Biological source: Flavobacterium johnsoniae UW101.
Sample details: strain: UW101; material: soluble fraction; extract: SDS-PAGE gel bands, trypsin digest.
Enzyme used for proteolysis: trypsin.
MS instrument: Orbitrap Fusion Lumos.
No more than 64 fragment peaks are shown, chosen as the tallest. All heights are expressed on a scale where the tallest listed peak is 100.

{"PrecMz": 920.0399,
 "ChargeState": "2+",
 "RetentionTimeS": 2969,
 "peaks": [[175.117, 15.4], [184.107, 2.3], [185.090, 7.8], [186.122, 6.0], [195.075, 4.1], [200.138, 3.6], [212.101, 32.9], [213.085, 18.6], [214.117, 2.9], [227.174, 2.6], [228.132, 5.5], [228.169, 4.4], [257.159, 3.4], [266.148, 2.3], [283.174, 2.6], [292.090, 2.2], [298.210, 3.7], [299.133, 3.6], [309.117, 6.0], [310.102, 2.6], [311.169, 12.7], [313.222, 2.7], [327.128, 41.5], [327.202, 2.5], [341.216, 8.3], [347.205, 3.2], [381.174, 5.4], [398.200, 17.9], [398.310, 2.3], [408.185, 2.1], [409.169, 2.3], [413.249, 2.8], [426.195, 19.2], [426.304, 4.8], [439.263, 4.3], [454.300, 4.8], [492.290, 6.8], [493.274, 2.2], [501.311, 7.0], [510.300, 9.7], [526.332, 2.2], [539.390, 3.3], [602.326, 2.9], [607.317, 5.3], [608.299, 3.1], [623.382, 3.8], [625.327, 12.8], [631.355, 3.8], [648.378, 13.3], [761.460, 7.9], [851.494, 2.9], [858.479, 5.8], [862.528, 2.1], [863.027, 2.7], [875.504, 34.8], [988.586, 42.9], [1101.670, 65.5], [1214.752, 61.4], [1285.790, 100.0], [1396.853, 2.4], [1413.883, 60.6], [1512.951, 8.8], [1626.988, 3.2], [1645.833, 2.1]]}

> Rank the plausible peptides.
DPNVKAILINIFGGIVR
Reliability: 0.99

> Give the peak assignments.
175.117 y1 | 501.311 y5 | 648.378 y6 | 761.460 y7 | 875.504 y8 | 988.586 y9 | 1101.670 y10 | 1214.752 y11 | 1285.790 y12 | 1413.883 y13 | 1512.951 y14 | 1626.988 y15 | 862.528 y16 2+ | 213.085 b2 | 327.128 b3 | 426.195 b4 | 625.327 b6 | 851.494 b8 | 257.159 y2-NH3 | 631.355 y6-NH3 | 858.479 y8-NH3 | 1396.853 y13-NH3 | 195.075 b2-H2O | 309.117 b3-H2O | 310.102 b3-NH3 | 408.185 b4-H2O | 409.169 b4-NH3 | 607.317 b6-H2O | 608.299 b6-NH3 | 185.090 a2 | 299.133 a3 | 398.200 a4 | 184.107 internal PN-CO | 186.122 internal NV-CO | 200.138 internal KA | 212.101 internal PN | 214.117 internal NV | 227.174 internal IL | 228.132 internal IN | 228.169 internal VK | 298.210 internal AIL | 311.169 internal PNV | 313.222 internal KAI | 327.202 internal GGIV | 341.216 internal LIN | 413.249 internal NVKA | 426.304 internal KAIL | 439.263 internal PNVK | 454.300 internal ILIN | 510.300 internal PNVKA | 623.382 internal PNVKAI | 863.027 y16 2+ isotope

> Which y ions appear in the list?
y1, y5, y6, y7, y8, y9, y10, y11, y12, y13, y14, y15 and y16.

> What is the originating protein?
Succinate--CoA ligase [ADP-forming] subunit beta (sucC, A5FHX8), residues 317 to 333.

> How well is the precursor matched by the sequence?
Referenced to the computed m/z of 920.0462, the error is -6.8 ppm.

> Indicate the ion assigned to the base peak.
That peak, m/z 1285.790, is y12: the last 12 residues (AILINIFGGIVR), charge 1+.